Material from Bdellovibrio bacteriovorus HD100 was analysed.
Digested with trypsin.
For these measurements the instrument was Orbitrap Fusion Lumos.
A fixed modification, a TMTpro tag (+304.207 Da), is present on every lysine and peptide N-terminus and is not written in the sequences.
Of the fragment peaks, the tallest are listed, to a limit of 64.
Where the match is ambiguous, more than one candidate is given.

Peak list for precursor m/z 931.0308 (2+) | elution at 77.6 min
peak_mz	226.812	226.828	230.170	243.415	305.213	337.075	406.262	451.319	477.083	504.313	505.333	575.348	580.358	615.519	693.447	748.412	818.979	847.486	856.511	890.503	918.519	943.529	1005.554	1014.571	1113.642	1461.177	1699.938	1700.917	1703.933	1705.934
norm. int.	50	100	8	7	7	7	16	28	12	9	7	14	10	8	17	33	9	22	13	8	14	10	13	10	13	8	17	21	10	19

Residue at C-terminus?
Lysine, K.

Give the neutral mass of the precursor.
The calculation (m/z − 1.00728) × 2 returns 1860.047 Da.

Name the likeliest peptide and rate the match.
  TVQDVASYLEK: very strong

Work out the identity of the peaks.
| m/z | ion |
|---|---|
| 305.213 | whole tag |
| 406.262 | b1 |
| 451.319 | y1 |
| 505.333 | b2 |
| 580.358 | y2 |
| 693.447 | y3 |
| 748.412 | b4 |
| 847.486 | b5 |
| 856.511 | y4 |
| 918.519 | b6 |
| 943.529 | y5 |
| 1005.554 | b7 |
| 1014.571 | y6 |
| 1113.642 | y7 |

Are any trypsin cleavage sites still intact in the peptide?
Zero.

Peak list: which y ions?
y1, y2, y3, y4, y5, y6 and y7.